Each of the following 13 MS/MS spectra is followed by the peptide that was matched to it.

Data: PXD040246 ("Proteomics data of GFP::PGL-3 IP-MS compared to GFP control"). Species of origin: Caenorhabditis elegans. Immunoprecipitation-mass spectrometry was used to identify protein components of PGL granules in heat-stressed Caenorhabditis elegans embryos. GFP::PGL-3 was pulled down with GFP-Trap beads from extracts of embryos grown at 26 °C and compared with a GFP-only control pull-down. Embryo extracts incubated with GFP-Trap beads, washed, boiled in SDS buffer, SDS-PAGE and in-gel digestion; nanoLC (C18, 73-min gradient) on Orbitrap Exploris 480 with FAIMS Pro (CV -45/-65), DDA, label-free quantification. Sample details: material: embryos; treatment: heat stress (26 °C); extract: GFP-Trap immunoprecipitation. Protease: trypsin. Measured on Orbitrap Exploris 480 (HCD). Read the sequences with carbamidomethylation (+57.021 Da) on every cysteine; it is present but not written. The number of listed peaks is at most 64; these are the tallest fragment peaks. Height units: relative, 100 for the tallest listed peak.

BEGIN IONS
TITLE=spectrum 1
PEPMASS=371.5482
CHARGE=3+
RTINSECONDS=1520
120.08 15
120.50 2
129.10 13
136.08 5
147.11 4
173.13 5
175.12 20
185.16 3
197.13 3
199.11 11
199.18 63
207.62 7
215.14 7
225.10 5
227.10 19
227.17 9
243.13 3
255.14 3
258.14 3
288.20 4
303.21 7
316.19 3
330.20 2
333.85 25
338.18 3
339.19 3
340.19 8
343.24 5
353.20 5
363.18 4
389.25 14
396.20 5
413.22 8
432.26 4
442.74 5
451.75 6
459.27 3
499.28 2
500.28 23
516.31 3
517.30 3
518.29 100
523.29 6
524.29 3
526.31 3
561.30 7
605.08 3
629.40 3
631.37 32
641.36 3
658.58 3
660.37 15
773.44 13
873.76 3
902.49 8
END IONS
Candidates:
* LPEIVEEKR [99%]
Interpreted peaks: {"175.12": "y1", "303.21": "y2", "432.26": "y3", "561.30": "y4", "660.37": "y5", "773.44": "y6", "902.49": "y7", "451.75": "y7 2+", "500.28": "y8 2+", "333.85": "y8 3+", "340.19": "b3", "207.62": "y3-H2O 2+", "442.74": "y7-H2O 2+"}

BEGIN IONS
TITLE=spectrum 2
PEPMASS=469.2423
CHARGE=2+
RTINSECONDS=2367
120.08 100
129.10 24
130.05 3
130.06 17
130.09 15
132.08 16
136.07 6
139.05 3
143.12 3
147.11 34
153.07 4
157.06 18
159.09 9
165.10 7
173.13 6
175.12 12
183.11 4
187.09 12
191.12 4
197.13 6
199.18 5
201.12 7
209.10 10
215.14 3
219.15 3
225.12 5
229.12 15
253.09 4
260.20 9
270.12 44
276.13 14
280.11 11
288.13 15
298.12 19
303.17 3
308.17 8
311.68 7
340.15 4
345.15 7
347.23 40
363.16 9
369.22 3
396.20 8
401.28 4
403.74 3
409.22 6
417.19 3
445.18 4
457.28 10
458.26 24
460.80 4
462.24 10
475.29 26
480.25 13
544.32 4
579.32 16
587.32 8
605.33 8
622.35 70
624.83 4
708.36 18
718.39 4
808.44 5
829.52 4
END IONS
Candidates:
* EWFQSLK [99%]
Interpreted peaks: {"147.11": "y1", "260.20": "y2", "347.23": "y3", "475.29": "y4", "622.35": "y5", "311.68": "y5 2+", "808.44": "y6", "129.10": "y1-H2O", "130.09": "y1-NH3", "457.28": "y4-H2O", "458.26": "y4-NH3", "605.33": "y5-NH3", "303.17": "y5-NH3 2+", "396.20": "y6-NH3 2+", "298.12": "b2-H2O", "445.18": "b3-H2O", "288.13": "a2", "173.13": "internal SL-CO", "183.11": "internal SL-H2O", "201.12": "internal SL", "276.13": "internal FQ", "345.15": "internal FQS-H2O", "363.16": "internal FQS", "120.08": "imm F", "159.09": "imm W"}

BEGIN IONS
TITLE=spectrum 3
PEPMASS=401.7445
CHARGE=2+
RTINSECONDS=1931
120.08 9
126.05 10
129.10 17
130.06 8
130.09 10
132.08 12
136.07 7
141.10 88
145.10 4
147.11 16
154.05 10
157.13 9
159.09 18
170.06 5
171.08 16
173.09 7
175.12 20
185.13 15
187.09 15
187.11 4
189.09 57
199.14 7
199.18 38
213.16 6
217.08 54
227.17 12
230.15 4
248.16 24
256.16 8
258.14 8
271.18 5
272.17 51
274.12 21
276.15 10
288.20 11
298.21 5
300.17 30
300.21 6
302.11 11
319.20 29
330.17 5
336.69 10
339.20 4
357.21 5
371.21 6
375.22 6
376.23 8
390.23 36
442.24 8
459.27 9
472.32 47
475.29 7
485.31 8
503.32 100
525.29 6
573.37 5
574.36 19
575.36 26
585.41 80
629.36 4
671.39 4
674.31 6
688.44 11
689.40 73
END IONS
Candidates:
* IWLAATK [99%]
Interpreted peaks: {"147.11": "y1", "248.16": "y2", "319.20": "y3", "390.23": "y4", "503.32": "y5", "689.40": "y6", "300.17": "b2", "129.10": "y1-H2O", "130.09": "y1-NH3", "230.15": "y2-H2O", "187.11": "y4-NH3 2+", "485.31": "y5-H2O", "336.69": "y6-NH3 2+", "272.17": "a2", "256.16": "internal LAA", "357.21": "internal LAAT", "371.21": "internal WLA", "442.24": "internal WLAA", "159.09": "imm W"}

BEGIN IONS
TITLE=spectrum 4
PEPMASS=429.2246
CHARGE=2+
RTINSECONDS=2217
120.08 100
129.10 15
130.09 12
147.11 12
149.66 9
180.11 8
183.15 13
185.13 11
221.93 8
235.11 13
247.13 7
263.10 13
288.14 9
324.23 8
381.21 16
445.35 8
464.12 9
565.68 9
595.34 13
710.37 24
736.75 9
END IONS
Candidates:
* FDTISFK [95%]
Interpreted peaks: {"147.11": "y1", "381.21": "y3", "595.34": "y5", "710.37": "y6", "263.10": "b2", "129.10": "y1-H2O", "130.09": "y1-NH3", "235.11": "a2", "120.08": "imm F"}

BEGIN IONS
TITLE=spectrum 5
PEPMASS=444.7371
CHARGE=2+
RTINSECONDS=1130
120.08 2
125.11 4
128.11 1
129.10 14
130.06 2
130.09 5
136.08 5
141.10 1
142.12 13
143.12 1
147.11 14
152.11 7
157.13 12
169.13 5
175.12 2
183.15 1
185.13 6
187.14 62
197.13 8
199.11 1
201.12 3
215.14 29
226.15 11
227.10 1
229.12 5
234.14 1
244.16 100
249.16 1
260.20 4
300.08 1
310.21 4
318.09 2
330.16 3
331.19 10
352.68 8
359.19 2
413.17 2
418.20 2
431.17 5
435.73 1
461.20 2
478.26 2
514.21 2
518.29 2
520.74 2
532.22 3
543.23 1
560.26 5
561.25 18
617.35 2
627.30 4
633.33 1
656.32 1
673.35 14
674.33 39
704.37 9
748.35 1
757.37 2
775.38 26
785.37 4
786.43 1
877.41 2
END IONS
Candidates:
* LTIDSDPK [99%]
Interpreted peaks: {"147.11": "y1", "244.16": "y2", "359.19": "y3", "561.25": "y5", "674.33": "y6", "775.38": "y7", "215.14": "b2", "129.10": "y1-H2O", "130.09": "y1-NH3", "226.15": "y2-H2O", "543.23": "y5-H2O", "656.32": "y6-H2O", "757.37": "y7-H2O", "197.13": "b2-H2O", "310.21": "b3-H2O", "627.30": "b6-H2O", "187.14": "a2", "435.73": "precursor-H2O 2+", "201.12": "internal ID-CO", "229.12": "internal ID", "300.08": "internal DSD-H2O", "318.09": "internal DSD", "330.16": "internal TID", "431.17": "internal IDSD"}

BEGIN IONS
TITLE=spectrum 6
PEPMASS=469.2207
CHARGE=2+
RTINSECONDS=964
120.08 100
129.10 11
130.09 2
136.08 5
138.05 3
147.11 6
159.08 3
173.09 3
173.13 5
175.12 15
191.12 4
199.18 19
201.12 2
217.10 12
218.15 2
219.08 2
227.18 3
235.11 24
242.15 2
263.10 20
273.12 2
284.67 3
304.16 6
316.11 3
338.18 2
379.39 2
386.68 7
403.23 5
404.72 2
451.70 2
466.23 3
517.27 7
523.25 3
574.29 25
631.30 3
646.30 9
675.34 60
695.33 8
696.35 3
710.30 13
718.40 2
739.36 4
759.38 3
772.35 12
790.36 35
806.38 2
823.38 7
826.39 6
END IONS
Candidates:
* FDTGNVER [99%]
Interpreted peaks: {"175.12": "y1", "304.16": "y2", "403.23": "y3", "517.27": "y4", "574.29": "y5", "675.34": "y6", "338.18": "y6 2+", "790.36": "y7", "263.10": "b2", "772.35": "y7-H2O", "386.68": "y7-H2O 2+", "235.11": "a2", "159.08": "internal TG", "273.12": "internal TGN", "120.08": "imm F"}

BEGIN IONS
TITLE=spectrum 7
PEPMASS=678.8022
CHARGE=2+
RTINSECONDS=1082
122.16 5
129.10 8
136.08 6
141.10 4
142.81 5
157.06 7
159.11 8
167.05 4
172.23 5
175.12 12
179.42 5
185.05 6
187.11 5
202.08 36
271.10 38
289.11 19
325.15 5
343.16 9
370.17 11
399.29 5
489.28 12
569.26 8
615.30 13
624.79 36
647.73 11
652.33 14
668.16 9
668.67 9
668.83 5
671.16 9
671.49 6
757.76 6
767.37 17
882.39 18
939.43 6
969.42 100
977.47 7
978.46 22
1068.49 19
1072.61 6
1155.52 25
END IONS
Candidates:
* SNSVSDDYSVQR [99%]
Interpreted peaks: {"175.12": "y1", "489.28": "y4", "652.33": "y5", "767.37": "y6", "882.39": "y7", "969.42": "y8", "1068.49": "y9", "1155.52": "y10", "202.08": "b2", "289.11": "b3", "569.26": "y10-H2O 2+", "185.05": "b2-NH3", "271.10": "b3-H2O", "370.17": "b4-H2O", "159.11": "internal SV-CO", "187.11": "internal SV", "136.08": "imm Y"}

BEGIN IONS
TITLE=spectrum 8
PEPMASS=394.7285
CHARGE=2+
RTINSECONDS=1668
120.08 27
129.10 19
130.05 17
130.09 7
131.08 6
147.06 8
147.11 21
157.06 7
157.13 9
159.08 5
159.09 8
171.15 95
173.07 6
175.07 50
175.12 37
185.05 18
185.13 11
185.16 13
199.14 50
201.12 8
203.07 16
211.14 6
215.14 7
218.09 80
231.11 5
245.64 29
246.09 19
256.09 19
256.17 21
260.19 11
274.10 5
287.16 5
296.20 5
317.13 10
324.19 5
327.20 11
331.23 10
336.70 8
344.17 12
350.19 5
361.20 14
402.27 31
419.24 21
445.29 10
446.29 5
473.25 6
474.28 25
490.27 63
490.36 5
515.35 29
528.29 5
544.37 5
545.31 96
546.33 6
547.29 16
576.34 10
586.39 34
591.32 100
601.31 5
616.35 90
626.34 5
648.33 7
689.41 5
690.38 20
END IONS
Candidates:
* DSALAALK [99%]
Interpreted peaks: {"147.11": "y1", "260.19": "y2", "331.23": "y3", "402.27": "y4", "515.35": "y5", "586.39": "y6", "203.07": "b2", "274.10": "b3", "129.10": "y1-H2O", "130.09": "y1-NH3", "185.05": "b2-H2O", "256.09": "b3-H2O", "175.07": "a2"}

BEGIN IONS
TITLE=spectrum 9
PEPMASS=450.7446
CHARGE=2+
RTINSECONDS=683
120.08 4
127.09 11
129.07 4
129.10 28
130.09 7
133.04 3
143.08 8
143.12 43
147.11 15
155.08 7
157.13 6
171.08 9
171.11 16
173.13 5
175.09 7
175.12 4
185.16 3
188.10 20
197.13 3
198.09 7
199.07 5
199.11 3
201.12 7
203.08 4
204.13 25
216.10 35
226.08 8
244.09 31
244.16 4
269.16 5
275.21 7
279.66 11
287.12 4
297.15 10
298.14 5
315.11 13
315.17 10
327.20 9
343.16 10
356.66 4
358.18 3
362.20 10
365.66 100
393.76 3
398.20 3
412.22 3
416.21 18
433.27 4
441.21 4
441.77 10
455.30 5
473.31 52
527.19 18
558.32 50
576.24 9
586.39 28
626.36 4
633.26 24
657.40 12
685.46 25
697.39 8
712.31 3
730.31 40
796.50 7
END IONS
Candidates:
* NEVPVSQK [90%]
Interpreted peaks: {"147.11": "y1", "362.20": "y3", "558.32": "y5", "279.66": "y5 2+", "244.09": "b2", "343.16": "b3", "129.10": "y1-H2O", "130.09": "y1-NH3", "226.08": "b2-H2O", "216.10": "a2", "315.17": "a3"}

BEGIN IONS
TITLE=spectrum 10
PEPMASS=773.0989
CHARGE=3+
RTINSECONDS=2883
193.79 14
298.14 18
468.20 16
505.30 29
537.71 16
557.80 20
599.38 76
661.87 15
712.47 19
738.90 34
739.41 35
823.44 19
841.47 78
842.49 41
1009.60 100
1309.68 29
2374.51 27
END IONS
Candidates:
* KAIELSQAPGPSEPAEIPLLTR [90%]
Interpreted peaks: {"599.38": "y5", "712.47": "y6", "1009.60": "y9", "505.30": "y9 2+", "661.87": "y12 2+", "841.47": "b8", "738.90": "b15 2+", "298.14": "internal EPA", "739.41": "b15 2+ isotope"}

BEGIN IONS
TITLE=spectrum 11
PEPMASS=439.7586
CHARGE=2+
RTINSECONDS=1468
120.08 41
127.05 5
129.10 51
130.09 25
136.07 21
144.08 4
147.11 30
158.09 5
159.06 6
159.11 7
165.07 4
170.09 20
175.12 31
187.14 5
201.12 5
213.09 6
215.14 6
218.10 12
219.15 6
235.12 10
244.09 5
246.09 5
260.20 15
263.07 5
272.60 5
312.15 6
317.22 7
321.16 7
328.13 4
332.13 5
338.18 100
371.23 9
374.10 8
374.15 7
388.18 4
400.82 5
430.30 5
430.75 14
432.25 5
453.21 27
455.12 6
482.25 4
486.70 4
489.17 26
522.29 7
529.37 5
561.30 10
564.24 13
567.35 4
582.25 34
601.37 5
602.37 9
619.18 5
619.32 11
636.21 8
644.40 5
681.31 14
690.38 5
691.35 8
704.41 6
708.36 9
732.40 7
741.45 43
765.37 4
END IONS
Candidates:
* HPDVLGLK [99%]
Interpreted peaks: {"147.11": "y1", "260.20": "y2", "317.22": "y3", "430.30": "y4", "529.37": "y5", "644.40": "y6", "741.45": "y7", "371.23": "y7 2+", "235.12": "b2", "619.32": "b6", "732.40": "b7", "129.10": "y1-H2O", "130.09": "y1-NH3", "332.13": "b3-H2O", "704.41": "a7", "430.75": "precursor-H2O 2+", "312.15": "internal PDV"}

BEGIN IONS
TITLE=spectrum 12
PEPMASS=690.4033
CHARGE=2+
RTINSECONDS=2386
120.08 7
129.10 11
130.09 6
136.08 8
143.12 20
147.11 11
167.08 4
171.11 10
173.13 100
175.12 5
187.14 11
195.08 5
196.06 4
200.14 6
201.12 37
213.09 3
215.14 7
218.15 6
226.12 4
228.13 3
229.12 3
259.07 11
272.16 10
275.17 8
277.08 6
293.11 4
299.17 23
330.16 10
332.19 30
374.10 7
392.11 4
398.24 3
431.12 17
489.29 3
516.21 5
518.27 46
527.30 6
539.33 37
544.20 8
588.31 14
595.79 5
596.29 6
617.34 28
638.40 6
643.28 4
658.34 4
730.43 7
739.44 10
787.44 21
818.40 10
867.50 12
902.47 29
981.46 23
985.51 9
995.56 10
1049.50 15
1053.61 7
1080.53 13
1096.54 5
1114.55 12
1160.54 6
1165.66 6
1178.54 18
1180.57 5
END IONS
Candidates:
* TLGLQQTVPPGIR [90%]
Interpreted peaks: {"175.12": "y1", "539.33": "y5", "638.40": "y6", "739.44": "y7", "867.50": "y8", "995.56": "y9", "1165.66": "y11", "215.14": "b2", "272.16": "b3", "187.14": "a2"}

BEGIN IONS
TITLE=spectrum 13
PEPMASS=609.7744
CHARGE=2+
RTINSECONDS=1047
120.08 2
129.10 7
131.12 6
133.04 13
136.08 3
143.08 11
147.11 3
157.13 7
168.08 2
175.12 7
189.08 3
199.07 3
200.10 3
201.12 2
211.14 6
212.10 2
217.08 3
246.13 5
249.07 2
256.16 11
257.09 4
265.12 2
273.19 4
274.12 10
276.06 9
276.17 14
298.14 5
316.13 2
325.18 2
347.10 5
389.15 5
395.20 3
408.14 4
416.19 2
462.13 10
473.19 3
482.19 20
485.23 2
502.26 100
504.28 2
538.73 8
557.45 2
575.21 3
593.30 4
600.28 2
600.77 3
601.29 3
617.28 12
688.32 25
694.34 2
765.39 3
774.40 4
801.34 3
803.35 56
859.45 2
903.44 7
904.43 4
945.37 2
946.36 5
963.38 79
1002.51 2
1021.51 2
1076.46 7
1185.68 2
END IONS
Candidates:
* AAICDADPETR [99%]
Interpreted peaks: {"175.12": "y1", "276.17": "y2", "502.26": "y4", "617.28": "y5", "688.32": "y6", "803.35": "y7", "963.38": "y8", "482.19": "y8 2+", "1076.46": "y9", "538.73": "y9 2+", "143.08": "b2", "256.16": "b3", "416.19": "b4", "485.23": "y4-NH3", "945.37": "y8-H2O", "946.36": "y8-NH3", "473.19": "y8-H2O 2+", "600.77": "precursor-H2O 2+", "246.13": "internal IC-CO", "274.12": "internal IC", "276.06": "internal CD", "347.10": "internal CDA", "389.15": "internal ICD", "462.13": "internal CDAD", "133.04": "imm C(cam)"}